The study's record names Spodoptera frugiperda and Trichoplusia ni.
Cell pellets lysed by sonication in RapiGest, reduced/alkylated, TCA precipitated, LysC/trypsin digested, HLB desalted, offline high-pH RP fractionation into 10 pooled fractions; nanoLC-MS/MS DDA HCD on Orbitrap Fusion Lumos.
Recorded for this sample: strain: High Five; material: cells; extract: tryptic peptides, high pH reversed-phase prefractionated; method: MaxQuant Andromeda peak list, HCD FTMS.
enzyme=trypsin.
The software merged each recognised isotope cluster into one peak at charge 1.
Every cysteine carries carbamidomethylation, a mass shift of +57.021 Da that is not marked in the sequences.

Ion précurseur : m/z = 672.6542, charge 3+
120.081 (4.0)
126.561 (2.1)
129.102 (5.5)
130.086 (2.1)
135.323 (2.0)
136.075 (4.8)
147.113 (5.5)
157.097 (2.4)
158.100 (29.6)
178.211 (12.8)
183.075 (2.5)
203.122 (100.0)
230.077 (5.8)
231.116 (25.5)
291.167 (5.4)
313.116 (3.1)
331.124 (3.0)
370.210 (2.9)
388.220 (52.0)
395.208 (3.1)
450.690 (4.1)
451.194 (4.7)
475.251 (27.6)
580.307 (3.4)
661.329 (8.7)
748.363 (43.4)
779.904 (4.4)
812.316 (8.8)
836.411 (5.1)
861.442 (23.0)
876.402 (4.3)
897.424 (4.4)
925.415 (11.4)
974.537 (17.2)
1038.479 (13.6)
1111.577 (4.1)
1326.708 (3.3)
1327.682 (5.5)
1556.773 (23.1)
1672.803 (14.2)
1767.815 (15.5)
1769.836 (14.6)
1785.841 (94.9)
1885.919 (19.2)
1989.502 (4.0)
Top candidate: MVNDTETNHLISWSPSGK
Confidence: 99%
Modifications: none | Elemental formula: C86H134N24O30S | Precursor error: -0.5 ppm | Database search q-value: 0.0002
Marked peaks: y(1)-H2O = 129.102; y(1)-NH3 = 130.086; y(1) = 147.113; a(2) = 203.122; internal-ND = 230.077; b(2) = 231.116; y(3) = 291.167; internal-NDT-H2O = 313.116; internal-NDT = 331.124; y(4)-H2O = 370.210; y(4) = 388.220; y(5) = 475.251; y(6) = 661.329; y(7) = 748.363; y(15)²⁺ = 836.411; y(8) = 861.442; y(9) = 974.537; y(14) = 1556.773; y(16)-H2O = 1767.815; y(16) = 1785.841